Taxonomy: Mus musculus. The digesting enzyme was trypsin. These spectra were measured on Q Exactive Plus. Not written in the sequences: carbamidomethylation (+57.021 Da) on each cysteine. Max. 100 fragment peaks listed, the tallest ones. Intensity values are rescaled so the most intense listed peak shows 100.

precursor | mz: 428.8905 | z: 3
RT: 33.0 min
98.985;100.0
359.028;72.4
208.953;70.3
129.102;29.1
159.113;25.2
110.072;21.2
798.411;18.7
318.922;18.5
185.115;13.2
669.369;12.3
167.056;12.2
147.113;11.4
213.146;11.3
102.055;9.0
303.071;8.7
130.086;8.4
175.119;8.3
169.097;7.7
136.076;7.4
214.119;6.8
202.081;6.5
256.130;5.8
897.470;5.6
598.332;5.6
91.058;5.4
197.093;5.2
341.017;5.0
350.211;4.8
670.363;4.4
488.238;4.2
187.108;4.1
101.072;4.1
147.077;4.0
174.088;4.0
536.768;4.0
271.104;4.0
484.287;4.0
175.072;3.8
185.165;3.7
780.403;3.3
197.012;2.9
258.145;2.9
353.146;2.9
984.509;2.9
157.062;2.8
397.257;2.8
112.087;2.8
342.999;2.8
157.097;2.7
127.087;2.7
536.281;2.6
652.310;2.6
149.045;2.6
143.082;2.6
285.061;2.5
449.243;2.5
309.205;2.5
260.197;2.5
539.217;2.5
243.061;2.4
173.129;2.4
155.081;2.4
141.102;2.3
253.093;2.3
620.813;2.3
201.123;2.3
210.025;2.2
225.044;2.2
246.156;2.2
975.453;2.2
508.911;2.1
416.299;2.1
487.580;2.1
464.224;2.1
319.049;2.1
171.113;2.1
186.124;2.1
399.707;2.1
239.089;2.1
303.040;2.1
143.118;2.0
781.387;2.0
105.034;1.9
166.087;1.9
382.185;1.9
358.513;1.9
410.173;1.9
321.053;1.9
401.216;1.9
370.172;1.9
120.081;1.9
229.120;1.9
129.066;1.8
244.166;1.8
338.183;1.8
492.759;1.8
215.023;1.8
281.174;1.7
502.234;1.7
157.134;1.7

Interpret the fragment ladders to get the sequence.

The precursor m/z of 428.8905 at charge 3+ translates to a neutral mass of 1283.650 Da.

We read the y series from the C-terminus, starting from water plus a proton (19.018):
y1 147.113: +128.095 = K
y2 260.197: +113.084 = L/I
y3 397.257: +137.060 = H
y4 484.287: +87.030 = S
y5 598.332: +114.045 = N
y6 669.369: +71.037 = A
y7 798.411: +129.042 = E
y8 897.470: +99.059 = V
y9 984.509: +87.039 = S
From the last y ion to the whole peptide (MH+): 300.15 = an unresolved gap

Sequence with mass gaps: <gap 300.15>SVEANSHLK. I and L are not distinguished.

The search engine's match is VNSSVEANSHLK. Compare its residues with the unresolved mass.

300.15: VNS, 300.143 by calculation
The peptide's calculated mass is 1283.647 Da.

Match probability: 99%
Interpreted peaks:
102.055 → imm(E)
110.072 → imm(H)
129.102 → y1-18
130.086 → y1-17
147.113 → y1
186.124 → a2
197.093 → b2-17
214.119 → b2
260.197 → y2
370.172 → b4-18
397.257 → y3
399.707 → y7(2+)
449.243 → y8(2+)
484.287 → y4
492.759 → y9(2+)
536.281 → y10(2+)
598.332 → y5
669.369 → y6
780.403 → y7-18
781.387 → y7-17
798.411 → y7
897.470 → y8
984.509 → y9